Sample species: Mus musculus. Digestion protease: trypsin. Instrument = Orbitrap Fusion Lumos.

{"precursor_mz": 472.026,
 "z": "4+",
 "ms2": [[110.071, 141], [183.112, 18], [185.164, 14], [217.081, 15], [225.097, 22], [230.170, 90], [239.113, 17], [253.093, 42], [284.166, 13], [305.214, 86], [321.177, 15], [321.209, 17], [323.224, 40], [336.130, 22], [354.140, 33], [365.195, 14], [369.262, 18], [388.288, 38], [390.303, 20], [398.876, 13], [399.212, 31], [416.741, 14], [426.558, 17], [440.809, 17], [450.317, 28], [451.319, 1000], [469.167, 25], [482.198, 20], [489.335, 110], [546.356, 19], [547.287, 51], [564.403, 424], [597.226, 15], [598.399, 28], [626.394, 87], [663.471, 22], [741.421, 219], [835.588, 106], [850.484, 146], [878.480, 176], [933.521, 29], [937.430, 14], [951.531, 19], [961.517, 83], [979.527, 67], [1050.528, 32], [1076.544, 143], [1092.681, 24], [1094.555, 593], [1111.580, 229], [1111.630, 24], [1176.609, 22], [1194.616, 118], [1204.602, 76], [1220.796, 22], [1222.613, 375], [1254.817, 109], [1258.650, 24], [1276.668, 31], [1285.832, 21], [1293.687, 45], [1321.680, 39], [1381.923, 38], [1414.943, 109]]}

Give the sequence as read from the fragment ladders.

At charge 4+, a precursor m/z of 472.026 gives a neutral mass of 1884.075 Da.

y series, reading in from the C-terminus, initial value water plus a proton (19.018):
y1 451.319: +432.301 = K(+304.21)
y2 564.403: +113.084 = L/I
y3 663.471: +99.068 = V
Gap between the last y ion and the whole peptide (MH+): 1221.61 = a gap, left open

Stepping through the b ions from the N-terminus, beginning from a proton (1.007):
b2 489.335: +488.328 = perhaps A + L/I, after taking off the terminal +304.21 (order unknown)
b3 626.394: +137.059 = H
b4 741.421: +115.027 = D
b5 878.480: +137.059 = H
b6 979.527: +101.047 = T
b7 1094.555: +115.028 = D
b8 1222.613: +128.058 = Q
b9 1321.680: +99.067 = V
Step from the final b ion to the whole peptide (MH+ - H2O): 545.39 = perhaps K(+304.21) + L/I (order unknown)

The steps fix (488.328 Da)HDHTDQVLK(tmtpro), where a mass stands for residues that they leave open. Leu and Ile weigh the same, so both are written L.

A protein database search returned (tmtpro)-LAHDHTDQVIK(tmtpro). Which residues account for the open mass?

488.328: (tmtpro)-LA, 488.328 by calculation
The whole peptide comes to 1884.071 Da, against 1884.075 measured.

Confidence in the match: confident, 99%
Ion assignments: y1 at 451.319, b7 at 1094.555, y2 at 564.403, b8 at 1222.613, b4 at 741.421, b5 at 878.480, a5 at 850.484, b7-H2O at 1076.544, imm. H at 110.071, a8 at 1194.616, b2 at 489.335, b3 at 626.394, intact tag at 305.214, b6-H2O at 961.517, b8-H2O at 1204.602, b6 at 979.527, a9 at 1293.687, int HD at 253.093, b9 at 1321.680, int DHT at 354.140, a3 at 598.399, int DHTD at 469.167, int DHT-H2O at 336.130, int HD-CO at 225.097, y3 at 663.471, a1 at 390.303, int HTDQ at 482.198, a6 at 951.531, int HT at 239.113, int TD at 217.081